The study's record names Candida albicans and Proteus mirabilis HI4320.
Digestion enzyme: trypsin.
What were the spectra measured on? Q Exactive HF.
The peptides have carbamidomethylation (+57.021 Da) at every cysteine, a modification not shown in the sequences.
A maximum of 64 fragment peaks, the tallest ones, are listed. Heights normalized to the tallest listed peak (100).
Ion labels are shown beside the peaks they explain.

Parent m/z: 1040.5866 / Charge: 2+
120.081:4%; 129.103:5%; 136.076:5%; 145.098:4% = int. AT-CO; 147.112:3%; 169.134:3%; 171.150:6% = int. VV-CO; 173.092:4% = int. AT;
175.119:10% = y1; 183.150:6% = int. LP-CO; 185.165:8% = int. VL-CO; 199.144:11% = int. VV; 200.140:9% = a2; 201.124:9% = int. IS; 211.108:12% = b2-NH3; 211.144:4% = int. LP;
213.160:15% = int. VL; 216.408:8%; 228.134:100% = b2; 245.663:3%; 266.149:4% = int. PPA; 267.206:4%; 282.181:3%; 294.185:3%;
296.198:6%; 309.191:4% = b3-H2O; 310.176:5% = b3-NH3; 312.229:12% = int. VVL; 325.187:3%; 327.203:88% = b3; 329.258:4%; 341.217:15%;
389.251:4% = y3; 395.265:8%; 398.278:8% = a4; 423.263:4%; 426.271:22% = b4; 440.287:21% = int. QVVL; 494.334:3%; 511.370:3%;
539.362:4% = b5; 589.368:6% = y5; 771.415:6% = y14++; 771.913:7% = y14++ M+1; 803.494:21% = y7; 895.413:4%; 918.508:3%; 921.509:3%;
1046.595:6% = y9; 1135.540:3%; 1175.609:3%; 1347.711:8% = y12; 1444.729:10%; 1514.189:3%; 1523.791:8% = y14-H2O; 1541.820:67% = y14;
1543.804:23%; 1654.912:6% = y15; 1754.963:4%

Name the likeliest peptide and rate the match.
{"VQVVLPPATEQDTISITIR": 0.99}

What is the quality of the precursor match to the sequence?
The error is +0.5 ppm relative to the theoretical m/z of 1040.5861.

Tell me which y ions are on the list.
y1, y3, y5, y7, y9, y12, y14 and y15.